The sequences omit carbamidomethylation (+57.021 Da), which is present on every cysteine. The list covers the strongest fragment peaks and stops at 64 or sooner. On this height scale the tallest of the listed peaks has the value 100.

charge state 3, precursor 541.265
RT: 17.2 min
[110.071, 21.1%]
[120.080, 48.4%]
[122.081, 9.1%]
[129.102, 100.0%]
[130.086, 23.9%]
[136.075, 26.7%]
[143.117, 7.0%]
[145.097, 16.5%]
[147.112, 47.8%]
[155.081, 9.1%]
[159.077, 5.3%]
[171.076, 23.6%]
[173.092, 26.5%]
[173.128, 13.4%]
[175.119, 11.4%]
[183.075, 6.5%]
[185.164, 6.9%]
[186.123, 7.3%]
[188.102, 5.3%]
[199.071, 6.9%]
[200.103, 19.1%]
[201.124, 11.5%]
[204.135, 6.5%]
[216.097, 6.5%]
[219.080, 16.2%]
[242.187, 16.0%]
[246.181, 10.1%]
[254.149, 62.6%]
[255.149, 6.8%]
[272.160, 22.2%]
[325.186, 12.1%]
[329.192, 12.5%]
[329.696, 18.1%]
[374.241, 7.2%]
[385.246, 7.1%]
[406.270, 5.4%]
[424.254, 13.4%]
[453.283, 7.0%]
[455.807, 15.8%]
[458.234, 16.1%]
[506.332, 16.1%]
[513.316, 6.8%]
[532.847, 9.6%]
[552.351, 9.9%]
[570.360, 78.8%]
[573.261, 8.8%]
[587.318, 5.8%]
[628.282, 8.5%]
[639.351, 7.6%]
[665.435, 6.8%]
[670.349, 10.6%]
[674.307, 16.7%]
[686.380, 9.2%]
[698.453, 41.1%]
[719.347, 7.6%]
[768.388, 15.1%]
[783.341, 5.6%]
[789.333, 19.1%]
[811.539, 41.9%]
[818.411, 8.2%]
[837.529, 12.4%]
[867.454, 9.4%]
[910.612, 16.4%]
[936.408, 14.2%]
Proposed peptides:
- GKKGDTVFDTDEGPR (very high, 99%)
Backbone bonds with an ion: 9 of 14
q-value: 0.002
Order taken from the database: G1-K2, K3-T6, G13-P14
Peak labels:
- 120.08: immonium F
- 175.12: y1
- 186.12: b2
- 329.19: y3
- 458.23: y4
- 573.26: y5
- 587.32: b6
- 674.31: y6
- 686.38: b7
- 789.33: y7
- 936.41: y8

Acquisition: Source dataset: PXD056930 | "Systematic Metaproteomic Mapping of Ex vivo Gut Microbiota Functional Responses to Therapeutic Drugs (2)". Sample conditions: organism: human gut metagenome; material: feces (ex vivo cultured gut microbiota). The peptides result from digestion with trypsin. Fragmentation: HCD; instrument: Orbitrap Exploris 480.